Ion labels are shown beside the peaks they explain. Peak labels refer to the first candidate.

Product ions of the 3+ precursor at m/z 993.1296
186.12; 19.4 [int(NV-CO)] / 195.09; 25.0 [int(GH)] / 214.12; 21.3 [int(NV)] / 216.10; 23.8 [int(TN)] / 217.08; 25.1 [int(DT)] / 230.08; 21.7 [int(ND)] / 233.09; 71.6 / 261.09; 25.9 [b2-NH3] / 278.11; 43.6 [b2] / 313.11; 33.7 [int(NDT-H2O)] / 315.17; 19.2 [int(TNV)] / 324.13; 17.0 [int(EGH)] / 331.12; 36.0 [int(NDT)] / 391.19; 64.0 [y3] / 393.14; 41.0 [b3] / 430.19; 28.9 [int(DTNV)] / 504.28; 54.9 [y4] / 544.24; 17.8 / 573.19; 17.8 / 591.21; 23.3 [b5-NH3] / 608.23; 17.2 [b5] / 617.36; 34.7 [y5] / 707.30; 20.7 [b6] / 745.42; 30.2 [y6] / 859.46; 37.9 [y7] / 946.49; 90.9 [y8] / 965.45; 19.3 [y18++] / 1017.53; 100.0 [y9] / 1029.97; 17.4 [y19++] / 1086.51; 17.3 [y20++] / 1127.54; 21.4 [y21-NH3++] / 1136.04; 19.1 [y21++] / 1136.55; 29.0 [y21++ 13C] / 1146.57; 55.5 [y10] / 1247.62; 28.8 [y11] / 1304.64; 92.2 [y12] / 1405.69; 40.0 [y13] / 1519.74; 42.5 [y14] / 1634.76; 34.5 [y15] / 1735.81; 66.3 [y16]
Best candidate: YNDTNVVIEGHTDNTGTEASNQILSER
Posterior probability: 99%
Alternatives: none found
Modified residues: none; Share of listed intensity explained: 93%; Taxon: Chlorobaculum tepidum; Residues whose order the peaks leave open: Y1-N2, T4-N5, G10-H11, S25-R27

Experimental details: Species sampled: Chlorobaculum tepidum TLS. Conditions of this sample: material: whole cell lysate; time: 40 hours post incubation. The proteins had been digested by trypsin. Fragmentation method: HCD.